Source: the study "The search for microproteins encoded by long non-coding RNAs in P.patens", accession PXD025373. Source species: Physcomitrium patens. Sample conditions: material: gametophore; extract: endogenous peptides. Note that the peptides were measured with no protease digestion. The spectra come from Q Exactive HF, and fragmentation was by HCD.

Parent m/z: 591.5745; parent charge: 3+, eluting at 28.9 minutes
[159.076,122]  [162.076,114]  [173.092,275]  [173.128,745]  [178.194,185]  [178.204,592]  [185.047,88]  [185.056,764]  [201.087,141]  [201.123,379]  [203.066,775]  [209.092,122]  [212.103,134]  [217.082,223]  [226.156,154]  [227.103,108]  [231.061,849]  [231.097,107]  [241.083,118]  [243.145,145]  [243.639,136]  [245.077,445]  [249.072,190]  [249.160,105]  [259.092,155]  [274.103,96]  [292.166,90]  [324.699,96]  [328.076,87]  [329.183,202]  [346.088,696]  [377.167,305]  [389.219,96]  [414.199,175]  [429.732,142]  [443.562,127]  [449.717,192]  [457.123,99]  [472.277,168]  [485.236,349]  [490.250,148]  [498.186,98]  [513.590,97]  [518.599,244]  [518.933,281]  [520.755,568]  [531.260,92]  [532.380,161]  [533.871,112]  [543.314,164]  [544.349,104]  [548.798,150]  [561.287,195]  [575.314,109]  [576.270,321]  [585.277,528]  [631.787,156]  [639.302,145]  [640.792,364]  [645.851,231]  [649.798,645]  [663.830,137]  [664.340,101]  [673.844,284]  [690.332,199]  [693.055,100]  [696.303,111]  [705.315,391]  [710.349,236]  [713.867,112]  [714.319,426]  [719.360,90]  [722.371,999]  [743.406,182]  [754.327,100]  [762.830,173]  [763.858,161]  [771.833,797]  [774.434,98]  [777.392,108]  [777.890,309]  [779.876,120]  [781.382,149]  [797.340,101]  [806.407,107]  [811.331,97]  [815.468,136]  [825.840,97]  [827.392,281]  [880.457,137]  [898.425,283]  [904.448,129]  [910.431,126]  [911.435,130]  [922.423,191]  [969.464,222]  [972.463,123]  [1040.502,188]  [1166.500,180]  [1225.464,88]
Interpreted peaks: y2 +DD at 249.072, y3 +K at 377.167, y4 +L at 490.250, y5 +A at 561.287, y6 +E at 690.332, y7 +H at 827.392, y7 2+ at 414.199, y8 +A at 898.425, y8 2+ at 449.717, y9 +A at 969.464, y9 2+ at 485.236, y10 +A at 1040.502, y10 2+ at 520.755, y11 2+ +E at 585.277, y12 2+ +E at 649.798, y13 2+ +E at 714.319, y14 2+ +D at 771.833, b2 +DD at 231.061, b3 +D at 346.088, b14 2+ at 762.830, y11-H2O 2+ at 576.270, y12-H2O 2+ at 640.792, y13-H2O 2+ at 705.315, b3-H2O at 328.076, b4-H2O at 457.123, b15-H2O 2+ at 811.331, a2 at 203.066, EA-CO internal at 173.092, EA internal at 201.087, DE-CO internal at 217.082, EE-CO internal at 231.097, EE-H2O internal at 241.083, DE internal at 245.077, EE internal at 259.092
Proposed peptides:
1) DDDEEEAAAHEALKDD (prob. 99%)
PTMs: none
Calculated mass: 1771.7020 Da
Explained intensity: 48%
Bonds covered: 13 of 15
Protein match: Protein GPR107 (LOC112291278, A9RYU2)
Protein positions: 413-428
Organism: Physcomitrium patens
Stretches of unproven order: none
Looks chimeric with: SIQPSDTDLGSKAPKEV [z=3] - b2 at 201.123, b3 at 329.183, y4 at 472.277, y5 at 543.314, y8 at 815.468